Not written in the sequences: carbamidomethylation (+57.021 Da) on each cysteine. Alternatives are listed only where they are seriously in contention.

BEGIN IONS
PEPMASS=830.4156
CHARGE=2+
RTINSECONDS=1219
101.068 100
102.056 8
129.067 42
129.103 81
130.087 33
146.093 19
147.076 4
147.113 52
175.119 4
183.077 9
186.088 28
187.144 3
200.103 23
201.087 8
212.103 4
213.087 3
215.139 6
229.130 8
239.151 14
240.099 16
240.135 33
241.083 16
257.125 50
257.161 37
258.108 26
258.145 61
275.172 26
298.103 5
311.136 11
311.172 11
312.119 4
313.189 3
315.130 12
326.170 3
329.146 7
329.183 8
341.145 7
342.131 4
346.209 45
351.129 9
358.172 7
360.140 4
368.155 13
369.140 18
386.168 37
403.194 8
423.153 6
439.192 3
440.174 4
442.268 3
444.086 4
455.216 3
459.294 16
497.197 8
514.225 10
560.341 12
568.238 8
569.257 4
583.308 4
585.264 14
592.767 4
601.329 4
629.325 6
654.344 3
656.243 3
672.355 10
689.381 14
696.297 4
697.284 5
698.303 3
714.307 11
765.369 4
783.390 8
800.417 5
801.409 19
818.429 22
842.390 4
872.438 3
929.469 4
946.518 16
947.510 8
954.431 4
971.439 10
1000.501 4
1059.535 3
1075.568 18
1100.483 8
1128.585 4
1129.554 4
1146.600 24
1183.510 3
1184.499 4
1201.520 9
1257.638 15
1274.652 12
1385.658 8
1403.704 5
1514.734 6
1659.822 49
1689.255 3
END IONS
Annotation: 147.113 = y1; 275.172 = y2; 346.209 = y3; 459.294 = y4; 560.341 = y5; 689.381 = y6; 818.429 = y7; 946.518 = y8; 1075.568 = y9; 1146.600 = y10; 1274.652 = y11; 1403.704 = y12; 129.067 = b2; 257.125 = b3; 386.168 = b4; 514.225 = b5; 585.264 = b6; 714.307 = b7; 971.439 = b9; 1100.483 = b10; 1385.658 = b13; 129.103 = y1-H2O; 130.087 = y1-NH3; 257.161 = y2-H2O; 258.145 = y2-NH3; 329.183 = y3-NH3; 442.268 = y4-NH3; 672.355 = y6-NH3; 800.417 = y7-H2O; 801.409 = y7-NH3; 1128.585 = y10-H2O; 1257.638 = y11-NH3; 629.325 = y11-NH3^2; 1514.734 = y13-NH3; 240.099 = b3-NH3; 368.155 = b4-H2O; 369.140 = b4-NH3; 497.197 = b5-NH3; 568.238 = b6-NH3; 696.297 = b7-H2O; 697.284 = b7-NH3; 1184.499 = b11-NH3; 229.130 = a3; 358.172 = a4; 1659.822 = parent; 183.077 = internal-AE-H2O; 186.088 = internal-GQ; 187.144 = internal-TL-CO; 200.103 = internal-QA; 201.087 = internal-AE; 215.139 = internal-TL; 258.108 = internal-QE; 311.136 = internal-EQA-H2O; 313.189 = internal-LAQ; 315.130 = internal-GQE; 329.146 = internal-EQA; 342.131 = internal-EET-H2O; 360.140 = internal-EET; 102.056 = imm. E
Suggested sequence: AGQEQAEKEETLAQK
Conf.: confident
Other contenders: none in contention
Modifications: none; Error: +3.3 ppm; Intensity explained: 75%; Bond coverage: 13 of 14; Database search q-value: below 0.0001; Precursor neutral mass: 1658.817 Da; Order taken from the database: A1-G2

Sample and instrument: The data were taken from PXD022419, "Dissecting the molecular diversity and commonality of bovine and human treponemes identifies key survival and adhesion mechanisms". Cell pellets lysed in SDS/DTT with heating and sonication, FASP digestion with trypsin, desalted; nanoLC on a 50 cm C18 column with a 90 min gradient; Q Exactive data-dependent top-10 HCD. Sample conditions: material: cell pellet. Digested with trypsin. Spectra from Q Exactive.